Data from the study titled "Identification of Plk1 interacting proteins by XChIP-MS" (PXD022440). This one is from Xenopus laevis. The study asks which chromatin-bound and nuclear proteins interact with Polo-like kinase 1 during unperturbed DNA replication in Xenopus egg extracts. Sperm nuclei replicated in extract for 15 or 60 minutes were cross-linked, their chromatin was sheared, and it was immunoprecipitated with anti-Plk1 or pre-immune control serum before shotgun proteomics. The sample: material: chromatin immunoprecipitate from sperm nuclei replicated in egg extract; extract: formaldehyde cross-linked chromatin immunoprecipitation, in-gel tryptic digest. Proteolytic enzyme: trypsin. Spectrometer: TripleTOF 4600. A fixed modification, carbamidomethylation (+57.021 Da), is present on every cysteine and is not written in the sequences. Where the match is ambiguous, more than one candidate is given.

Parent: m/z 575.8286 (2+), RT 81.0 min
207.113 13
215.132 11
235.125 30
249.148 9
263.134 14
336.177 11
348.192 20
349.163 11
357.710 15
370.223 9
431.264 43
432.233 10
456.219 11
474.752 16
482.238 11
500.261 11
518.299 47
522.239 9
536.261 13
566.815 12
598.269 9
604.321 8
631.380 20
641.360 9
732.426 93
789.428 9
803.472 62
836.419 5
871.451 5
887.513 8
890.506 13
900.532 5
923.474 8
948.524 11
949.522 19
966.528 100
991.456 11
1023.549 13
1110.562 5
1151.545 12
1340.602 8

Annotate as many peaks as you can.
y4 431.264
y5 +S 518.299
y6 +L 631.380
y7 +T 732.426
y8 +A 803.472
y9 +Y 966.528
b3 +AIY 348.192
y7-H2O++ 357.710
y9-H2O 948.524
prec-H2O++ 566.815

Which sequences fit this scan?
  AIYATLSGNLK, 0.99

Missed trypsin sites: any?
No site was missed.

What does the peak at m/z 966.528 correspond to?
mz=966.528; ion=y9; description=the last 9 residues (YATLSGNLK), charge 1+